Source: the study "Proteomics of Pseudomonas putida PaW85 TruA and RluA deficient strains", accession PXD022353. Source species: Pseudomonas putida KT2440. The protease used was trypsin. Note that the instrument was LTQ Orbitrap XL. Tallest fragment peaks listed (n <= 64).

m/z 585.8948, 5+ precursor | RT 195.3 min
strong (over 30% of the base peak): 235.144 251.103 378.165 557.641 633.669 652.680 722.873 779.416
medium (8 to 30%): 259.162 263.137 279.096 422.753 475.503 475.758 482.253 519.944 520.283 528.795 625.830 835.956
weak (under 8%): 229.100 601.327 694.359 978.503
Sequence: YVDYVGSWGPMILGHGHPDVLDSVRR (confidence 99%)
Mods: none
Molecular formula: C132H197N37O37S
Precursor mass error: -0.5 ppm
Share of listed intensity explained: 96%
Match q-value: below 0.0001
Species: Pseudomonas putida
Precursor neutral mass: 2924.438 Da
Order taken from the database: Y1-V2, Y4-W8, G16-H17, P18-D19, V20-D22, S23-R26
Peak identities: int. PM = 229.100 | a(2) = 235.144 | int. DY-CO = 251.103 | y(4) 2+ = 259.162 | b(2) = 263.137 | int. DY = 279.096 | b(3) = 378.165 | y(7) 2+ = 422.753 | y(13) 3+ = 482.253 | y(14) 3+ = 519.944 | y(9)-NH3 2+ = 520.283 | y(9) 2+ = 528.795 | y(15) 3+ = 557.641 | y(16) 3+ = 601.327 | y(11) 2+ = 625.830 | y(17) 3+ = 633.669 | y(18) 3+ = 652.680 | y(12) 2+ = 694.359 | y(13) 2+ = 722.873 | y(14) 2+ = 779.416 | y(15) 2+ = 835.956 | y(18) 2+ = 978.503